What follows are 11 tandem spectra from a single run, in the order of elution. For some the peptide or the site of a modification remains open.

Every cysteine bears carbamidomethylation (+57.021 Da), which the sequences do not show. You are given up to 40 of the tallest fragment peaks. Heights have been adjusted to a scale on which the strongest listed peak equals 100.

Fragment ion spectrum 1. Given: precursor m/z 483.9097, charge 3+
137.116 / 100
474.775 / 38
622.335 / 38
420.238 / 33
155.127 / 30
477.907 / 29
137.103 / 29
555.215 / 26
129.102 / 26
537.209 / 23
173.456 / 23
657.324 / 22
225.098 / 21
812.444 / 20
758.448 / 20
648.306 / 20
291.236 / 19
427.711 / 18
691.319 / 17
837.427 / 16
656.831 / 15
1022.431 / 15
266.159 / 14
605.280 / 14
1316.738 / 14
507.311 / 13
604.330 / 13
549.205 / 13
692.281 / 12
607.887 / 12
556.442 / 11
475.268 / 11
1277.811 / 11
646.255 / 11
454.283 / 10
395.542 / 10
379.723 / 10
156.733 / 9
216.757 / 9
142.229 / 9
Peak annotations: y1-H2O = 137.116; y1 = 155.127; b2 = 225.098; y2 = 291.236; y6++ = 379.723; parent-H2O+++ = 477.907; y4 = 507.311; b5-H2O = 537.209; b5 = 555.215; y5-H2O = 604.330; y5 = 622.335; b11++ = 648.306; y11++ = 656.831; b6 = 692.281; y6 = 758.448
Assignment: HSNSEHK[Label:13C(6)15N(2)]DSEK[Label:13C(6)15N(2)]K[Label:13C(6)15N(2)]
Est. probability: 0.99
Chemical formula: C39[13C]18H92N14[15N]6O23
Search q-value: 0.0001
Neutral mass: 1448.707 Da

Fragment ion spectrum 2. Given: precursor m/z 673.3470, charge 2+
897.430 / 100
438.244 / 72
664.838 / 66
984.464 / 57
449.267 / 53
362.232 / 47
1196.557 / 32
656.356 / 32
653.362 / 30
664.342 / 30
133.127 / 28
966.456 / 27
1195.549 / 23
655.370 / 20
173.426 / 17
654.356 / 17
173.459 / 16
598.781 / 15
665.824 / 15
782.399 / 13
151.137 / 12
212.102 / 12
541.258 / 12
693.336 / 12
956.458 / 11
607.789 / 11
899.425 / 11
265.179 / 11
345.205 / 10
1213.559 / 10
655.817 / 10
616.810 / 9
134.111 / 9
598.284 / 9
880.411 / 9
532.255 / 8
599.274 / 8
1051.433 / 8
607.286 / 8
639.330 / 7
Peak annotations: y1-H2O = 133.127; y1-NH3 = 134.111; y1 = 151.137; PN internal = 212.102; y2 = 265.179; y3-NH3 = 345.205; y3 = 362.232; y4 = 449.267; b9-H2O++ = 532.255; b9++ = 541.258; b10++ = 598.284; y10-NH3++ = 598.781; y10++ = 607.286; y10++ isotope = 607.789; b5 = 653.362; parent-H2O++ = 664.342; parent-NH3++ = 664.838; y6 = 693.336; b6 = 782.399; b7-NH3 = 880.411; b7 = 897.430; a8 = 956.458; b8-H2O = 966.456; b8 = 984.464; y9 = 1051.433; b10 = 1195.549; y10-NH3 = 1196.557; y10 = 1213.559
Assignment: K[Label:2H(4)]R[Label:13C(6)]NEDEDSPNK[Label:2H(4)]
Est. probability: 0.99
Chemical formula: C46[13C]6H78[2H]8N18O23
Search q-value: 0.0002
Neutral mass: 1344.679 Da

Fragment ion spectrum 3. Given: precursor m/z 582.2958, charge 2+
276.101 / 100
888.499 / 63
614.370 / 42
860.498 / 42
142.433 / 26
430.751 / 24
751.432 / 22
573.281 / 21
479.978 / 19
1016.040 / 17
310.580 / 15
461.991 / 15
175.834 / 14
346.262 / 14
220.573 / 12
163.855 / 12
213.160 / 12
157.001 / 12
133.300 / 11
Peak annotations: y2 = 276.101; parent-H2O++ = 573.281; b5 = 614.370; b6 = 751.432; a7 = 860.498; b7 = 888.499
Assignment: K[Label:13C(6)15N(2)]R[Label:13C(6)15N(4)]VPDHHPC
Est. probability: 0.45
Neutral mass: 1162.577 Da

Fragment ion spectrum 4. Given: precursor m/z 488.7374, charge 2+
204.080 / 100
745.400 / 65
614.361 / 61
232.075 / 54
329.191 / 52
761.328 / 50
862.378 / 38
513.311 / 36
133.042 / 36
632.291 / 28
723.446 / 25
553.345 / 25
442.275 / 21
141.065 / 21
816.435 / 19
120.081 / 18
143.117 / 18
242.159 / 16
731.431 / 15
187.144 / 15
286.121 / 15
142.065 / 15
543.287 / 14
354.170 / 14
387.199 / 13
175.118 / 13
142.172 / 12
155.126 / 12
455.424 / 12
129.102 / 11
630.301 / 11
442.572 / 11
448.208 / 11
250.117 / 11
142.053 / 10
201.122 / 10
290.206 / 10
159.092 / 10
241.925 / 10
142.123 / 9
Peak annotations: a1 = 133.042; y1 = 155.126; LS internal = 201.122; a2 = 204.080; b2 = 232.075; y2 = 242.159; y3 = 329.191; y4 = 442.275; y5 = 513.311; y6 = 614.361; y7 = 745.400; y8 = 816.435
Assignment: CAMTALSSK[Label:13C(6)15N(2)]
Est. probability: 0.99
Chemical formula: C32[13C]6H69N9[15N]2O14S2
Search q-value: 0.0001
Neutral mass: 975.460 Da

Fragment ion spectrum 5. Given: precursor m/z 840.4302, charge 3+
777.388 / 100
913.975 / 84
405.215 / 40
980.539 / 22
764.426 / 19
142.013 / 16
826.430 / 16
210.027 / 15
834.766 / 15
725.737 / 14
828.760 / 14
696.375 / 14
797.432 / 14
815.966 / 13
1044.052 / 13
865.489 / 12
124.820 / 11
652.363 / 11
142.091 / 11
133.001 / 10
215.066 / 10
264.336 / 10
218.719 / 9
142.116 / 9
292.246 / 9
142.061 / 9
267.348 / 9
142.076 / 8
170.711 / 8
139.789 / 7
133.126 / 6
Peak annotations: y15++ = 764.426; parent-NH3+++ = 834.766; y8 = 865.489; y18++ = 913.975; y21++ = 1044.052
Assignment: GSSGGSGAK[Label:2H(4)]PSDAASEAAR[Label:13C(6)]PATSTLNR[Label:13C(6)]
Est. probability: 0.60
Neutral mass: 2518.269 Da

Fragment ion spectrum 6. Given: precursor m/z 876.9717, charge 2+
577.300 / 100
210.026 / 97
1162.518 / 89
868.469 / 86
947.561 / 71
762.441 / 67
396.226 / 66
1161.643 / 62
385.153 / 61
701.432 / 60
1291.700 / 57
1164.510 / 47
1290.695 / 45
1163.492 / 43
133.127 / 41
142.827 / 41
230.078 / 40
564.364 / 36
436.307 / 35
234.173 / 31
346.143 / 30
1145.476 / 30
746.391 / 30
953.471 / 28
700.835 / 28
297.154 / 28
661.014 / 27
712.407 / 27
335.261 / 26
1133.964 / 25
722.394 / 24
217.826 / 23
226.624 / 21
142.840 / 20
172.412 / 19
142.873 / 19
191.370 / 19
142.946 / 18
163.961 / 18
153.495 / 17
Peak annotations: y1-H2O = 133.127; b2 = 230.078; y3 = 335.261; y4 = 436.307; y5 = 564.364; b12-H2O++ = 700.835; y6 = 701.432; y13++ = 762.441; parent-NH3++ = 868.469; y8 = 947.561; y10 = 1161.643; y11 = 1290.695; y11 isotope = 1291.700
Assignment: NDTK[Label:2H(4)]EDVFVHQTAIK[Label:2H(4)]
Est. probability: 0.99
Chemical formula: C76H113[2H]8N21O26
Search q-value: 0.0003
Neutral mass: 1751.929 Da

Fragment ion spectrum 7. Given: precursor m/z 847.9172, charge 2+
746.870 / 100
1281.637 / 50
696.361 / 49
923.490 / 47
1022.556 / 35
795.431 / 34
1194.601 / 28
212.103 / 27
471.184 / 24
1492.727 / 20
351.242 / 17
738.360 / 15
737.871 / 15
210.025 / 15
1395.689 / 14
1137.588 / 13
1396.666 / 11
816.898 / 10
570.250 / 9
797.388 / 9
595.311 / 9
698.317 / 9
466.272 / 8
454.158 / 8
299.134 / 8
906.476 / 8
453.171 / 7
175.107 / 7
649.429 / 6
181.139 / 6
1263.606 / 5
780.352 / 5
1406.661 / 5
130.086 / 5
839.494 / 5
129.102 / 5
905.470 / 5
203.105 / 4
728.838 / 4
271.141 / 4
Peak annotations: a2 = 175.107; y1 = 181.139; b2 = 203.105; PN internal = 212.103; PNS internal = 299.134; y3 = 351.242; y4 = 466.272; PNSGD internal = 471.184; PNSGDV internal = 570.250; y5 = 595.311; y6 = 696.361; y14-H2O++ = 737.871; y14-NH3++ = 738.360; y14++ = 746.870; y7 = 795.431; y15++ = 797.388; y8-H2O = 905.470; y8-NH3 = 906.476; y8 = 923.490; y9 = 1022.556; y10 = 1137.588; y11 = 1194.601; y12-H2O = 1263.606; y12 = 1281.637; y13 = 1395.689; y14 = 1492.727
Assignment: TTPNSGDVQVTEDAVR[Label:13C(6)]
Est. probability: 0.99
Chemical formula: C62[13C]6H113N21O29
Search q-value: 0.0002
Neutral mass: 1693.820 Da

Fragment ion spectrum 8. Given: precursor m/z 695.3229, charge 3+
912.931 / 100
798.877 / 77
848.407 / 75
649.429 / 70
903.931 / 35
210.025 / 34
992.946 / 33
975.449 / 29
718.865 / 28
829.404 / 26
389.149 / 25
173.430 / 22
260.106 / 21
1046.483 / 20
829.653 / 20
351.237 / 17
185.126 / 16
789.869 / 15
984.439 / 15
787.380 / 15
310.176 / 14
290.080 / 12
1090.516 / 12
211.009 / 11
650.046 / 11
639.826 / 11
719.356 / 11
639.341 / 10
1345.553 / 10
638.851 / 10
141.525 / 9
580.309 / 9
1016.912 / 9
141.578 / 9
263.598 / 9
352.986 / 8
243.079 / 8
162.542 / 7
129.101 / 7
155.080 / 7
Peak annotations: y1 = 185.126; b2 = 260.106; CE internal = 290.080; y2 = 351.237; b3 = 389.149; y4 = 580.309; y10++ = 639.826; y12++ = 718.865; y13-H2O++ = 789.869; y13++ = 798.877; y14++ = 848.407; y15-H2O++ = 903.931; y15++ = 912.931; y16-NH3++ = 984.439; y16++ = 992.946
Assignment: VCEVCSAYLGLHDNDR[Label:13C(6)15N(4)]R[Label:13C(6)15N(4)]
Est. probability: 0.99
Chemical formula: C72[13C]12H134N20[15N]8O29S2
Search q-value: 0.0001
Neutral mass: 2082.947 Da

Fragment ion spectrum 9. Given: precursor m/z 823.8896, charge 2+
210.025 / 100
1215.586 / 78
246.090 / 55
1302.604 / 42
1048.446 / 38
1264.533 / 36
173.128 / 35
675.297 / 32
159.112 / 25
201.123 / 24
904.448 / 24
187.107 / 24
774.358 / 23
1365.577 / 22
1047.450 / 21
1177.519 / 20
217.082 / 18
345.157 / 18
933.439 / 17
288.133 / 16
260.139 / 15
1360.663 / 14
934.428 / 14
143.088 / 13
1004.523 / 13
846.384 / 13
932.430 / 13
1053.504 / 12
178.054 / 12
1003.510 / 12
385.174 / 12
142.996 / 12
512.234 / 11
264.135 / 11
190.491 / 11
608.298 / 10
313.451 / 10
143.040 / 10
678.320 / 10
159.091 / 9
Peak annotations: b2 = 246.090; b3 = 345.157; y10++ = 608.298; y7 = 904.448; y8 = 1003.510; y10 = 1215.586; y11 = 1302.604
Assignment: MNVSPDVNYEELAR[Label:13C(6)15N(4)]
Est. probability: 0.80
Neutral mass: 1645.765 Da

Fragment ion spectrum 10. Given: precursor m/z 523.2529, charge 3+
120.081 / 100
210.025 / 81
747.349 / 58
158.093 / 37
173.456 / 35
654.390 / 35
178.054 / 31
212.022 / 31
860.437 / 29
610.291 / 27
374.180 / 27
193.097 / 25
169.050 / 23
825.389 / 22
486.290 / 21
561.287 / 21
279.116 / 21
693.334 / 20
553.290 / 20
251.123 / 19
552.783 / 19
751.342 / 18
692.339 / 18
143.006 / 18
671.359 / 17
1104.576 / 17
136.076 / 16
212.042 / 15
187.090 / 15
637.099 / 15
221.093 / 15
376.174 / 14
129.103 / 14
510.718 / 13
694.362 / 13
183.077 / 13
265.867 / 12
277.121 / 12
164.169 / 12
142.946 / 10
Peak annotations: imm. F = 120.081; a2 = 158.093; y6++ = 374.180; MML internal = 376.174; y9++ = 552.783; y5 = 610.291; y6 = 747.349; y7 = 860.437; y9 = 1104.576
Assignment: NAFMMLIHADQDR[Label:13C(6)]
Est. probability: 0.60
Neutral mass: 1566.737 Da

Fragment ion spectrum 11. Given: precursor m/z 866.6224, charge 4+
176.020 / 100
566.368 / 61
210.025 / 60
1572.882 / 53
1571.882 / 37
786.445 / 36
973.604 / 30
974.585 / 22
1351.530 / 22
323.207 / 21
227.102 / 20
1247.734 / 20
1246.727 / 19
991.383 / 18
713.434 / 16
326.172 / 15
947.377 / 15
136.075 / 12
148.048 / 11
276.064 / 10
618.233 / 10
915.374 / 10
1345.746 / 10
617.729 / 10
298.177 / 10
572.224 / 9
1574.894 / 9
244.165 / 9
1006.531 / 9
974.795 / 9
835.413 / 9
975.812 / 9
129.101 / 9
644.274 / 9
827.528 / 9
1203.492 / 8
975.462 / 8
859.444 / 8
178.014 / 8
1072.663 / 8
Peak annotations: imm. Y = 136.075; b11++ = 644.274; y8 = 947.377; y11 = 1203.492
Assignment: TEDSIR[Label:13C(6)]DYEDGMEVDTTPTVAGQFEDADVDH
Est. probability: 0.55
Neutral mass: 3462.460 Da

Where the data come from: The sample was prepared from Homo sapiens. The study captures proteins bound to CGG repeat RNA inside cells to find regulators of repeat-associated non-AUG (RAN) translation in FXTAS. HEK293T cells were SILAC-labelled, with light cells expressing a PP7-tagged AUG-nLuc control RNA, medium cells a CGG100 repeat RNA and heavy cells a GGGGCC70 repeat RNA. Tagged RNAs were pulled down via FLAG-tagged PP7 coat protein under basal conditions or after thapsigargin-induced stress, in two independent experiments. Recorded for this sample: strain: HEK293T; material: cells; extract: FLAG pull-down of PP7-tagged RNA. The protease here was trypsin. Instrument: Orbitrap Fusion; fragmentation: HCD.